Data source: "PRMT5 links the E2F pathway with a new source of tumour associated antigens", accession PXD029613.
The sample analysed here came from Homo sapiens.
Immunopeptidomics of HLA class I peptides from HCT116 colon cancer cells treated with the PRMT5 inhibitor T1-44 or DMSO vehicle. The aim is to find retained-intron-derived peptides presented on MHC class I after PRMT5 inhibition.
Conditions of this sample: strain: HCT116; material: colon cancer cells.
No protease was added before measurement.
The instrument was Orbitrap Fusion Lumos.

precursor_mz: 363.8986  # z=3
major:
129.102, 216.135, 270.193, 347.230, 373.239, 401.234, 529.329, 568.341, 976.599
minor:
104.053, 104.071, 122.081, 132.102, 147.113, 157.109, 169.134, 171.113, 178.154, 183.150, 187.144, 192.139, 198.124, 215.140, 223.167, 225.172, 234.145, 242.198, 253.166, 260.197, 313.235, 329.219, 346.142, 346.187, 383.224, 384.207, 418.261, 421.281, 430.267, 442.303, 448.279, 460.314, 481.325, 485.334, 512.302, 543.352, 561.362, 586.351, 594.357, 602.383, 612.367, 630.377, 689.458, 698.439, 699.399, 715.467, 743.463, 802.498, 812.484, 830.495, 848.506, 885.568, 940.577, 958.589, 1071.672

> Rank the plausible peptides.
RLMKTLSKL
Probability correct: 99%
Alternative assignments: nothing close

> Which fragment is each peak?
immonium M at 104.053; y1 at 132.102; internal-TL-CO at 187.144; internal-SK-H2O at 198.124; internal-TL at 215.140; internal-SK at 216.135; a2 at 242.198; b2-NH3 at 253.166; y2 at 260.197; b2 at 270.193; y3-H2O at 329.219; y3 at 347.230; a3 at 373.239; b3-H2O at 383.224; b3-NH3 at 384.207; b3 at 401.234; internal-KTLS at 430.267; y4-H2O at 442.303; y4 at 460.314; b4-NH3 at 512.302; b4 at 529.329; y5-H2O at 543.352; y5 at 561.362; a5 at 602.383; b5-H2O at 612.367; b5 at 630.377; y6 at 689.458; a6 at 715.467; b6 at 743.463; a7 at 802.498; b7-H2O at 812.484; b7 at 830.495; b8-H2O at 940.577; b8 at 958.589

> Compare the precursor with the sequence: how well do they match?
We calculate m/z 363.8986, so the error is 0.0 ppm.

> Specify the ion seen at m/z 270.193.
m/z 270.193 is identified as b2, representing the first 2 residues (RL), charge 1+.

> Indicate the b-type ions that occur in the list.
b2, b3, b4, b5, b6, b7 and b8.